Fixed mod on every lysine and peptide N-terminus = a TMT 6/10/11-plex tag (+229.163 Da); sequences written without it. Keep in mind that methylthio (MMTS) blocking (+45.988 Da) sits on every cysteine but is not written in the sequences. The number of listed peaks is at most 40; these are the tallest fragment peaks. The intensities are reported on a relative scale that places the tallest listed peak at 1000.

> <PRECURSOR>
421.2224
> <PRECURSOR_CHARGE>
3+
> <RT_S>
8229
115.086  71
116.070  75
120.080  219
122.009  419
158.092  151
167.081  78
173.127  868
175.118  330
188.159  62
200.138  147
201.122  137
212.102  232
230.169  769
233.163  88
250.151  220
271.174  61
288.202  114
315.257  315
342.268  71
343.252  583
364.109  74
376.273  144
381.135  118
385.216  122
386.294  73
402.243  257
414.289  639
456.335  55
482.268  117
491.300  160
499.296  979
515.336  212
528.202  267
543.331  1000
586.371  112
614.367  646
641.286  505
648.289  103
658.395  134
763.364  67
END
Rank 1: IAEACPNIR
Match probability: 0.99
Formula: C50[13C]4H93N14[15N]O15S2; Theoretical neutral mass: 1260.6522 Da; Share of listed intensity explained: 66%; Bond coverage: 8 of 8; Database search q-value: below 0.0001; Precursor neutral mass: 1260.645 Da; Residues the ladder does not order: none
Peak labels: 158.092 [y1-NH3+], 175.118 [y1+], 212.102 [internal-PN], 230.169 [cleaved tag], 250.151 [y4++], 271.174 [y2-NH3+], 288.202 [y2+], 315.257 [a1+], 343.252 [b1+], 385.216 [y3-NH3+], 386.294 [a2+], 402.243 [y3+], 414.289 [b2+], 482.268 [y4-NH3+], 499.296 [y4+], 515.336 [a3+], 543.331 [b3+], 586.371 [a4+], 614.367 [b4+], 648.289 [y5+], 763.364 [b5+]

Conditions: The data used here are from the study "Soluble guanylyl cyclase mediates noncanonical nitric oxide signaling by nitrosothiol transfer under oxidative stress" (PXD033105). Species listed for the study: Mus musculus and Rattus norvegicus. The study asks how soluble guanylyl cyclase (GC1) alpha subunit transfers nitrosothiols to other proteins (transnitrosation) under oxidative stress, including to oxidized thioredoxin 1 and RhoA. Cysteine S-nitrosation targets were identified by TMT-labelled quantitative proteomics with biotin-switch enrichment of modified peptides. The protease here was trypsin. Instrument used: Q Exactive HF.